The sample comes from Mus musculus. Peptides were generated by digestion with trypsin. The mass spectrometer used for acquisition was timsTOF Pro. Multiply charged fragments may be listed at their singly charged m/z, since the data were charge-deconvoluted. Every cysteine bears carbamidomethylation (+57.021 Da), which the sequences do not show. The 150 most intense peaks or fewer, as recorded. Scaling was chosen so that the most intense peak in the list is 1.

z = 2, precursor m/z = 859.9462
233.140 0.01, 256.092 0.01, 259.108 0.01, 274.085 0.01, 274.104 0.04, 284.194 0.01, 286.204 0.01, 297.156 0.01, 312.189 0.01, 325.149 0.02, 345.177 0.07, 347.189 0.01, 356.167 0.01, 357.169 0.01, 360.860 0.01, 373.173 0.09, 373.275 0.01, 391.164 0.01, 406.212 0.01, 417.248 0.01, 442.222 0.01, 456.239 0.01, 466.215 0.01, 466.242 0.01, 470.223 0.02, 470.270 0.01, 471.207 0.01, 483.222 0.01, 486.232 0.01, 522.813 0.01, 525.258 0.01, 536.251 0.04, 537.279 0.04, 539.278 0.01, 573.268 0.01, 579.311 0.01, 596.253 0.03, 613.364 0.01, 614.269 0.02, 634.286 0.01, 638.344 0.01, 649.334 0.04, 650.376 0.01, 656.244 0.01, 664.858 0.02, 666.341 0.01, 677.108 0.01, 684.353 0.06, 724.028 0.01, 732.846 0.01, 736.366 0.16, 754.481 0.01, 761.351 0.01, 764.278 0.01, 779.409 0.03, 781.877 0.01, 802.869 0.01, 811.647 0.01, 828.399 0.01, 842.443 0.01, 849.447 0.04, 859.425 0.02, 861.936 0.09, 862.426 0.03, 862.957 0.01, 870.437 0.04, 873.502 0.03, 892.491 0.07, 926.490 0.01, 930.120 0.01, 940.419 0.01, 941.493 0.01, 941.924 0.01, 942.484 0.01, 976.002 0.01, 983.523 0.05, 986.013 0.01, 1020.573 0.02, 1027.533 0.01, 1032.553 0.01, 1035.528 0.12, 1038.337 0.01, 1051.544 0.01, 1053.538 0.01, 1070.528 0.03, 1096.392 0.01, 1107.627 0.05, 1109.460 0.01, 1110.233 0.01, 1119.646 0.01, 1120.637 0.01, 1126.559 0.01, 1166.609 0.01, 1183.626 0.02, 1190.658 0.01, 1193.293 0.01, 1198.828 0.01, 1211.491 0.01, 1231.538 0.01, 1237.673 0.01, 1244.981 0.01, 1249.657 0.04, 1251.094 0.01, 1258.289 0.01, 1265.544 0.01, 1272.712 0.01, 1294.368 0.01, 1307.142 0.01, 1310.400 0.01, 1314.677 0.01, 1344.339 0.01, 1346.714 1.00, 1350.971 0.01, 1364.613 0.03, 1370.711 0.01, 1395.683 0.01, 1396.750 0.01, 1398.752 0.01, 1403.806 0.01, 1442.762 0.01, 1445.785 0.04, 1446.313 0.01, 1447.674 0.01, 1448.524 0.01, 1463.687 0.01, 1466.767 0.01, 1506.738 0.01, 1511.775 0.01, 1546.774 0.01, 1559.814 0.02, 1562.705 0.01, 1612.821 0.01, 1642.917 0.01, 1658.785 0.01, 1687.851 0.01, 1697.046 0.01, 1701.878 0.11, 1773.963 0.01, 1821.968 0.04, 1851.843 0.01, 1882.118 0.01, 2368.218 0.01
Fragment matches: y10 (1346.714), y6 (736.366), y8 (1035.528), b4 (373.173), a4 (345.177), b6 (684.353), b8 (983.523), y11 (1445.785), y7 (849.447), b7 (870.437), b3 (274.104), y5 (649.334), y9 (1249.657), y4 (536.251), b5 (470.223), y10-H2O^2 (664.858), b10 (1183.626), a7 (842.443), b3-H2O (256.092), b9-NH3 (1053.538), b6-H2O (666.341), b11 (1314.677), int(PK[hydroxyisobutyryl]) (312.189), b10-NH3 (1166.609)
Likeliest peptide: GTDVPK[hydroxyisobutyryl]WISIMTER
Probability correct: 0.90
Other candidates: none found
Modifications: hydroxyisobutyrylation on K6 | Elemental formula: C76H123N19O24S | Calculated monoisotopic mass: 1717.8709 Da | Share of listed intensity explained: 57% | Bond coverage: 9 of 13 | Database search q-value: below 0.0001 | Organism: Mus musculus | Measured neutral mass: 1717.878 Da